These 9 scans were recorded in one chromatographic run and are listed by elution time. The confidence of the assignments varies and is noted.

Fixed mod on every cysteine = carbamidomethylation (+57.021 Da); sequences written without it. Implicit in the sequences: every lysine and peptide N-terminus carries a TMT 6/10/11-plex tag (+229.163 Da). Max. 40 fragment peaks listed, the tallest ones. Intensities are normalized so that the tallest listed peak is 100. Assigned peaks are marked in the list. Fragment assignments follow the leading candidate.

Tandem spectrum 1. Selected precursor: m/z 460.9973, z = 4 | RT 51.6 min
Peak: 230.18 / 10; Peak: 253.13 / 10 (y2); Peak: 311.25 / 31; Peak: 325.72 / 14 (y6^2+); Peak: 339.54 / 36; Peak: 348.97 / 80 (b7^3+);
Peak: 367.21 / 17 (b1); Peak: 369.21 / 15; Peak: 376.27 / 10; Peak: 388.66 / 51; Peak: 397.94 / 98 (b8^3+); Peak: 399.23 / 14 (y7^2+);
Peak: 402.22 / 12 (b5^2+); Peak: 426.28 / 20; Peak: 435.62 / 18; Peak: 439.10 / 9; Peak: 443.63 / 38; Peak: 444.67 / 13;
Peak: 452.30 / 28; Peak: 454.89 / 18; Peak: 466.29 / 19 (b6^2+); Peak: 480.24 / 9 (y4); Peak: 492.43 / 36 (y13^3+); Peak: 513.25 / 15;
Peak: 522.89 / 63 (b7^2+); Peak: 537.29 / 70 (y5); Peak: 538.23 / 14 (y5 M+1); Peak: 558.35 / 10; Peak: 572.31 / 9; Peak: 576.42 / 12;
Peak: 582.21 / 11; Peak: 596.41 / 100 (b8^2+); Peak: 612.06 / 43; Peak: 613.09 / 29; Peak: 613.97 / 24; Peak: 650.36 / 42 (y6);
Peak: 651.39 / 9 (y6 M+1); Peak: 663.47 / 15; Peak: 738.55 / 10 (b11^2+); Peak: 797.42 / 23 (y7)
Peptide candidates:
1. HPDSHQLFIGNLPH - firm

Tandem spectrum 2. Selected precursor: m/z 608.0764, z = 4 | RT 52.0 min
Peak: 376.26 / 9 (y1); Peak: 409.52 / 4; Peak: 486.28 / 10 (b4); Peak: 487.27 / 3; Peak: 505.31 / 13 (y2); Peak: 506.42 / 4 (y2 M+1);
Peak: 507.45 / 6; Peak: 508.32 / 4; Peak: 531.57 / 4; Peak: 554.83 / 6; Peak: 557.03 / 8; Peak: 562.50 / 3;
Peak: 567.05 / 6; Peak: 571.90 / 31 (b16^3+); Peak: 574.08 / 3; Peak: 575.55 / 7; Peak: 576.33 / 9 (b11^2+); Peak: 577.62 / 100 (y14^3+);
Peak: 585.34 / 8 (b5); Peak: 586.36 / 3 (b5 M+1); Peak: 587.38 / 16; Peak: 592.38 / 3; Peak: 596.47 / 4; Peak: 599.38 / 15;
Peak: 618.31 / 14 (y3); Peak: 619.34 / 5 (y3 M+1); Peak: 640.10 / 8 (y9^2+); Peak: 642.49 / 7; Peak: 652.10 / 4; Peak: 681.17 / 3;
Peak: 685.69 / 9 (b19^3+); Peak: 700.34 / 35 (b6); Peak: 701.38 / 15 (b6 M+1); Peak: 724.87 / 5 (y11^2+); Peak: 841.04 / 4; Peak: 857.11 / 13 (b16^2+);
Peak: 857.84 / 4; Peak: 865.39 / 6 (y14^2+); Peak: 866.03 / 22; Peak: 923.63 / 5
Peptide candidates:
1. GGAAVDPD(-h2o)SGLEHSAHVLEK - tentative
2. GGAAVDPDS(-h2o)GLEHSAHVLEK - speculative
Too few site-determining ions to place the modification firmly.

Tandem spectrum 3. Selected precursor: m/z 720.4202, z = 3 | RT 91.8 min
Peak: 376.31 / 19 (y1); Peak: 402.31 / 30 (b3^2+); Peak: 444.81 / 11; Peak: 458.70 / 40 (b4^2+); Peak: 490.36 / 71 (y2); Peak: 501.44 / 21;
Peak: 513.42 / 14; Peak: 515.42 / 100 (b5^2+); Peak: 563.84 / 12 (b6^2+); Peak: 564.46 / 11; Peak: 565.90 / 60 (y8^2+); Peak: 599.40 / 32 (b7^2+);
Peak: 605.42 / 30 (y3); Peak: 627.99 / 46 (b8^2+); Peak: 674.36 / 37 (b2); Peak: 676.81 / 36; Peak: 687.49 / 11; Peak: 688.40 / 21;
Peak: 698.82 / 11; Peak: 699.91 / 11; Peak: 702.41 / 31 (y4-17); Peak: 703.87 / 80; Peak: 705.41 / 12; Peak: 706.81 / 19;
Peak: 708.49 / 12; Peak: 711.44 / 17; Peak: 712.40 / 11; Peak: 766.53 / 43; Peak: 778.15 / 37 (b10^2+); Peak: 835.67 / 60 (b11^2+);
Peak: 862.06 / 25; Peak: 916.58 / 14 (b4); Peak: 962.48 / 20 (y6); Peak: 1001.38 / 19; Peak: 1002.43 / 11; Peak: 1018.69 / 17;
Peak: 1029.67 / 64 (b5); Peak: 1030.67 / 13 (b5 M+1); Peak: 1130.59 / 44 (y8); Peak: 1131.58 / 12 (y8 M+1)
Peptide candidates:
1. KSELLPAGWNN(deam)NK - firm

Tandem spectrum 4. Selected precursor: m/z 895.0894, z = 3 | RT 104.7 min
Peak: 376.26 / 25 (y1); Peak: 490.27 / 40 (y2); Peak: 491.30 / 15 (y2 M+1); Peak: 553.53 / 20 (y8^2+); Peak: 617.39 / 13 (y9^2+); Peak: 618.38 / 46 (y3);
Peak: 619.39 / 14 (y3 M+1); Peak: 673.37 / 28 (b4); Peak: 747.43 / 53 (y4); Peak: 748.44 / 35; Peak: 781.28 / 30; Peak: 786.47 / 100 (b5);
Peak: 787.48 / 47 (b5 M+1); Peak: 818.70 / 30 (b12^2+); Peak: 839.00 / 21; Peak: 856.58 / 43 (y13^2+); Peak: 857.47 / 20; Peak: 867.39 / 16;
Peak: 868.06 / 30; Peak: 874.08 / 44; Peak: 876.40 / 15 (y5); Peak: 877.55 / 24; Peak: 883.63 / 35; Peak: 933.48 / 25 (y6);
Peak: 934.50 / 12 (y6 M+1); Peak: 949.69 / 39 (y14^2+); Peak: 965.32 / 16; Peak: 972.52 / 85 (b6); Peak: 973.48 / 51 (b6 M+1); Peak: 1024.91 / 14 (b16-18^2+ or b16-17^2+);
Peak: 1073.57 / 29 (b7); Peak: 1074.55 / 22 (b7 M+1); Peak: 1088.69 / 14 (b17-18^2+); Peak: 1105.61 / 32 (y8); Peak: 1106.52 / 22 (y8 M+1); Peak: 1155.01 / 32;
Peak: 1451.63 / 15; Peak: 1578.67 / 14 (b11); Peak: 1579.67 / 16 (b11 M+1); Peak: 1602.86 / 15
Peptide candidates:
1. DNLTLWTS(fo)DM(ox)QGDGEEQNK - fair
2. DNLTLWT(fo)SDM(ox)QGDGEEQNK - speculative
Too few site-determining ions to place the modification firmly.

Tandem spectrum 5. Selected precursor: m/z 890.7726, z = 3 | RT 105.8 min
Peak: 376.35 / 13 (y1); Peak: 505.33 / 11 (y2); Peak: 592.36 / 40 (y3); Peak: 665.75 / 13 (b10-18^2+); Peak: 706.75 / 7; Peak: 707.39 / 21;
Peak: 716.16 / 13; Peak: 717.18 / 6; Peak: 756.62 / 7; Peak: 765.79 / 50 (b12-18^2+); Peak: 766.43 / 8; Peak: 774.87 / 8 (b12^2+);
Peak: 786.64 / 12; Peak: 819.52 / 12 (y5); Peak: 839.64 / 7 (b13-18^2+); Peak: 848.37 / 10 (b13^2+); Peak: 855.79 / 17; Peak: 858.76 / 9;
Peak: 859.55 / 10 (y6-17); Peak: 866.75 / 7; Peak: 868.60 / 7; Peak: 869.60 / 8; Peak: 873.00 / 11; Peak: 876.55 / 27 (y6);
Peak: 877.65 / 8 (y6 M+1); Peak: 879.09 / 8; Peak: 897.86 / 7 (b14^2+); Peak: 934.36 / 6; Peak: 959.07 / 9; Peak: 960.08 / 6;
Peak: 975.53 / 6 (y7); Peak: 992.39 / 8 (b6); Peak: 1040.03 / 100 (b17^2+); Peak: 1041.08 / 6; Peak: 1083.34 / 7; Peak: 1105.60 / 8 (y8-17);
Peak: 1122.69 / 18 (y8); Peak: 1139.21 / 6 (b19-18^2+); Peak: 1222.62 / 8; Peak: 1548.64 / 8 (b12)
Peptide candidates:
1. ENDEN(deam)CGPTTTVFVGNISEK - fair
2. EN(deam)DENCGPTTTVFVGNISEK - speculative
Too few site-determining ions to place the modification firmly.

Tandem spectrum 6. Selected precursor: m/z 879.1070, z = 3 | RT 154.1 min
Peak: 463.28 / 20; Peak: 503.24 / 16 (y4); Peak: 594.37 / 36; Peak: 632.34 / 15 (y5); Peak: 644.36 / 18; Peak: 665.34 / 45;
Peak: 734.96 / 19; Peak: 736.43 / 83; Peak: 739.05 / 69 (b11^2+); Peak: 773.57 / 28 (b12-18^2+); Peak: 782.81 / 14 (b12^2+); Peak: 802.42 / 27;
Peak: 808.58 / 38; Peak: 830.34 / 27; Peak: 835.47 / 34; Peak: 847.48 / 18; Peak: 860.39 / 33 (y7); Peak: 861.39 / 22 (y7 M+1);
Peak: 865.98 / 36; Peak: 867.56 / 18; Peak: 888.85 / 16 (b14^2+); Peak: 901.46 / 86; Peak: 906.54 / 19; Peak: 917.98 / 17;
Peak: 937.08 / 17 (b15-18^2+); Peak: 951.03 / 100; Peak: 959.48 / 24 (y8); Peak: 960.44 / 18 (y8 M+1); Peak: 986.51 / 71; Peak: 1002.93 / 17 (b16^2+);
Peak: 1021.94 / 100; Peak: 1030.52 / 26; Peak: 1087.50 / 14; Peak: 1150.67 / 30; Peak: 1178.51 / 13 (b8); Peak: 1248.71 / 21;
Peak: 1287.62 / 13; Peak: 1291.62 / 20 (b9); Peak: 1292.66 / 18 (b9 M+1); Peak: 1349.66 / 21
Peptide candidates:
1. LQN(deam)AENDYINASLVDIEEAQR - tentative
2. LQNAEN(deam)DYINASLVDIEEAQR - tentative
3. LQ(deam)NAENDYINASLVDIEEAQR - speculative
Too few site-determining ions to place the modification firmly.

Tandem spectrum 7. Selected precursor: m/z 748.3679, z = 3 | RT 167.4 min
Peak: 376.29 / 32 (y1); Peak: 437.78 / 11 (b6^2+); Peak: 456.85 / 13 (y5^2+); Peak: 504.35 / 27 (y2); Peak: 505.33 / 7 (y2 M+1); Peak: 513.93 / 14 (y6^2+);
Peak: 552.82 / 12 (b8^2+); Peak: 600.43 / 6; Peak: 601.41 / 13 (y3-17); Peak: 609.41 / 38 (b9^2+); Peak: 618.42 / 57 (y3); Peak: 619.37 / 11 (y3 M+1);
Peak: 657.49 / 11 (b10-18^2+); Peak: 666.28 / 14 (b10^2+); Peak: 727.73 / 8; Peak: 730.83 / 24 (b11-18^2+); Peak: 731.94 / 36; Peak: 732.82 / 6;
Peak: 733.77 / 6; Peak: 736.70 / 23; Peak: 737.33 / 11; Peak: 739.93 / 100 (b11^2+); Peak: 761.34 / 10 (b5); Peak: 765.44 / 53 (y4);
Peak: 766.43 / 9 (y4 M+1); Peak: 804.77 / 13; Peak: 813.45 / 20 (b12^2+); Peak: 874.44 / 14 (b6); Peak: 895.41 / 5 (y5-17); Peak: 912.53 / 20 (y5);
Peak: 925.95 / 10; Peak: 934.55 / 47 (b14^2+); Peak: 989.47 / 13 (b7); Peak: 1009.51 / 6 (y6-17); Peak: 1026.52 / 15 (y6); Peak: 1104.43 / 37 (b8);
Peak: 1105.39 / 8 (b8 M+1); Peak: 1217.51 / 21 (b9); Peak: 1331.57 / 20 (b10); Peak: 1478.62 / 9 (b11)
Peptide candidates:
1. DAS(fo)DDLDDLNFFNQK - good

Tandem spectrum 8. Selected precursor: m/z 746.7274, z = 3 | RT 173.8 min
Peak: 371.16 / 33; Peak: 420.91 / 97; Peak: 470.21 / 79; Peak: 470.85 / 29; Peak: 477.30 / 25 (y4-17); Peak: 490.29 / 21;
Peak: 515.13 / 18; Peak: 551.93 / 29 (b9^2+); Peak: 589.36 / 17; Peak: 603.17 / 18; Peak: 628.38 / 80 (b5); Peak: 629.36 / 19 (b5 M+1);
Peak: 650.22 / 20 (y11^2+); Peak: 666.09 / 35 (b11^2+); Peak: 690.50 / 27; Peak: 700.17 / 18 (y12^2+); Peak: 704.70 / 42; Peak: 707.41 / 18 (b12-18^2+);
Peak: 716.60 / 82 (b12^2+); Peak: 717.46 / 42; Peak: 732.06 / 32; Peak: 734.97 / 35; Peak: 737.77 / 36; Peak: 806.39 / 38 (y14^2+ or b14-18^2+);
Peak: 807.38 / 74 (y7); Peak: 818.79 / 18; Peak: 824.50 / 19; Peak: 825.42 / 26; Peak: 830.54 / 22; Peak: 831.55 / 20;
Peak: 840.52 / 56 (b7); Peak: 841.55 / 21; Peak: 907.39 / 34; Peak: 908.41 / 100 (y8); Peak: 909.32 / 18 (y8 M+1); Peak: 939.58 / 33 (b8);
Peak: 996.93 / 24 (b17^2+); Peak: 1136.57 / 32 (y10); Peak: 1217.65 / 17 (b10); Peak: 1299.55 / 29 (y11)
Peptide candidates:
1. GAQAAIVVYDITN(-nh3)TDTFAR - speculative

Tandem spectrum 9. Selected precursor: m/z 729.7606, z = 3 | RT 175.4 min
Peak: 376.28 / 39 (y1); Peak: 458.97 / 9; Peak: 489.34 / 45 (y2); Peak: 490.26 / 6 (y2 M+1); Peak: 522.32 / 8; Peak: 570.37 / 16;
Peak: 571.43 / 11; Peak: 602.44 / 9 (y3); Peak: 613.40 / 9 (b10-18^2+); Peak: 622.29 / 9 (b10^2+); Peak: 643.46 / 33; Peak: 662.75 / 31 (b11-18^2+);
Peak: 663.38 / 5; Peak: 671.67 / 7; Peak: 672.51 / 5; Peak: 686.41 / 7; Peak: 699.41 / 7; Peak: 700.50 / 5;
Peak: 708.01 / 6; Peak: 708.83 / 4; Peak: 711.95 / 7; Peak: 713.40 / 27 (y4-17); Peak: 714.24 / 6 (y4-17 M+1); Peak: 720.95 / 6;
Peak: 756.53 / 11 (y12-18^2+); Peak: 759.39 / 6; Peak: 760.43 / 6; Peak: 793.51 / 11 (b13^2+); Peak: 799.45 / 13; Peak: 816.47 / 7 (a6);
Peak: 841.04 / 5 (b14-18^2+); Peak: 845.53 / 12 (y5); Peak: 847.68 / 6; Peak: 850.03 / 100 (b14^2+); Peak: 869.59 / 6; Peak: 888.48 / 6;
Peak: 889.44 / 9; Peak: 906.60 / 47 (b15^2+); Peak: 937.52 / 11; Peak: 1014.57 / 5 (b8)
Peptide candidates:
1. SVIEQ(deam)GGIQTVDQLIK - good
2. SVIEQGGIQ(deam)TVDQLIK - speculative
Too few site-determining ions to place the modification firmly.

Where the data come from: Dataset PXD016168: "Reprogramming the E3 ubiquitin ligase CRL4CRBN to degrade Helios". Organism(s): Homo sapiens. The study develops small-molecule molecular glues that reprogram the CRL4-CRBN E3 ligase to degrade the Treg transcription factor Helios. Global proteomics in Jurkat cells treated with DMSO (triplicate) or 1 µM of compound ALV1 or ALV2 for 4 hours assesses degradation selectivity, with all conditions multiplexed in one TMT 11-plex pool analysed as 24 fractions. Conditions of this sample: run type: fraction series; strain: Jurkat; material: cells; health: T-cell acute lymphoblastic leukemia cell line; time: 4 hours; tmt channels: vehicle (DMSO) x3, ALV1 1 µM, ALV2 1 µM; fraction: 3. Digestion: trypsin. Instrument: Orbitrap Fusion Lumos, CID. Fragments were measured at unit resolution, so match them within 0.5 m/z.